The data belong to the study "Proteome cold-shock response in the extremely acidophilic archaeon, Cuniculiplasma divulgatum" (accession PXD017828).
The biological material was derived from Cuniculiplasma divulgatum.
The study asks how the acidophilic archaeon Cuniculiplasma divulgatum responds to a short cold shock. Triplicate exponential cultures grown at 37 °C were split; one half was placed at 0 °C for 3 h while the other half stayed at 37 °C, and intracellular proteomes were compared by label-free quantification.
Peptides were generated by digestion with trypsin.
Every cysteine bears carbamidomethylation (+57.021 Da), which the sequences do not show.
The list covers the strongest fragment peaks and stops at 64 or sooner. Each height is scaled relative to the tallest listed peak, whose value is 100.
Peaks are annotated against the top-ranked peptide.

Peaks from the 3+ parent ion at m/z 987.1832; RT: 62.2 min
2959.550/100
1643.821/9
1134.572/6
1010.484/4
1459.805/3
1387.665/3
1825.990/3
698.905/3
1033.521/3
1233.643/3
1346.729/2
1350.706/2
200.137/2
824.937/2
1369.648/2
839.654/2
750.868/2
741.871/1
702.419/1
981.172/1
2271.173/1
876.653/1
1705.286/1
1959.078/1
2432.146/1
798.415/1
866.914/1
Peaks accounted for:
1033.521,y10
1134.572,y11
1233.643,y12
1346.729,y13
1459.805,y14
1387.665,b13
1825.990,b17
2271.173,b21
1369.648,b13-H2O
741.871,b14-H2O++
798.415,b15-H2O++
2959.550,prec
Peptide candidates:
  TGIAHIYSSQNNTIILVTDQTGAETLAK: probable
Modifications: none
Elemental formula: C128H211N35O45
Monoisotopic mass: 2958.5298 Da
Explained intensity: 79%
Cleavages seen: 7 of 27
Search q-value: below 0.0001
Observed mass: 2958.528 Da
Order not fixed by the main ion series: T1-T13, D19-T21, G22-K28